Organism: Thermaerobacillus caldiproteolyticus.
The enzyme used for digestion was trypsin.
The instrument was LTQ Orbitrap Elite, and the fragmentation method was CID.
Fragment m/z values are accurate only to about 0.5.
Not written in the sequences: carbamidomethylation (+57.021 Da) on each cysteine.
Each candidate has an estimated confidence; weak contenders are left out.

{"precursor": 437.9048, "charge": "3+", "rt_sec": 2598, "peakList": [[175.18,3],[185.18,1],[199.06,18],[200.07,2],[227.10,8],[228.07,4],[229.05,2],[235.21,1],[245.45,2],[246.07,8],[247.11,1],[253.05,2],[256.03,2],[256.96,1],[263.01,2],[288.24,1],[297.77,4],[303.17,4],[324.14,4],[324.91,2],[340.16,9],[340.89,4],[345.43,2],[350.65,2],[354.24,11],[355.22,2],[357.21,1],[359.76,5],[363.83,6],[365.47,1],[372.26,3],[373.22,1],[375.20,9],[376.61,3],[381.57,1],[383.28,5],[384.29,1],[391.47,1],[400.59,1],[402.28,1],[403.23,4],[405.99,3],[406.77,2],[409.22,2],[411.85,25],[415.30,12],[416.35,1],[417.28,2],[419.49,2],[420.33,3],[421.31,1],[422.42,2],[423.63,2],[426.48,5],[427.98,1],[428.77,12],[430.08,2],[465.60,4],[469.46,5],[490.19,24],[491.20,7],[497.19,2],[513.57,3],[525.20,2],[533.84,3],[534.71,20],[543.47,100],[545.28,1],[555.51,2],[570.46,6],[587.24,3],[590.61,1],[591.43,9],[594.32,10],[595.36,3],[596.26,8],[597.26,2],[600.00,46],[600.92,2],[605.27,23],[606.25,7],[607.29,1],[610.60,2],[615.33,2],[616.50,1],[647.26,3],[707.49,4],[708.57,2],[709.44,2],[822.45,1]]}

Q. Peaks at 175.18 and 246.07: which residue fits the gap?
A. Peak-to-peak difference 70.89; matches alanine (A), residue mass 71.04.

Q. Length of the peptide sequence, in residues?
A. Peptide length = 11 residues.

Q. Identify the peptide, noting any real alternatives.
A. IIRPNLDDEAR
Est. probability: 99%
Not ruled out: none

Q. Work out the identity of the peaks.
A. 175.18 y1 | 199.06 a2 | 227.10 b2 | 246.07 y2 | 297.77 b5^2 | 303.17 y5^2 | 354.24 b6^2 | 359.76 y6^2 | 375.20 y3 | 383.28 b3 | 384.29 b3 M+1 | 411.85 b7^2 | 490.19 y4 | 491.20 y4 M+1 | 533.84 b9^2 | 534.71 y9-NH3^2 or y9-H2O^2 | 543.47 y9^2 | 587.24 y5-H2O | 594.32 b5 | 595.36 b5 M+1 | 600.00 y10^2 | 605.27 y5 | 606.25 y5 M+1 | 707.49 b6 | 708.57 b6 M+1

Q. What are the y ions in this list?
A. y1, y2, y3, y4, y5, y6, y9 and y10.

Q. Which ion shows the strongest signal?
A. The ion y9^2 accounts for m/z 543.47: the last 9 residues (RPNLDDEAR), charge 2+.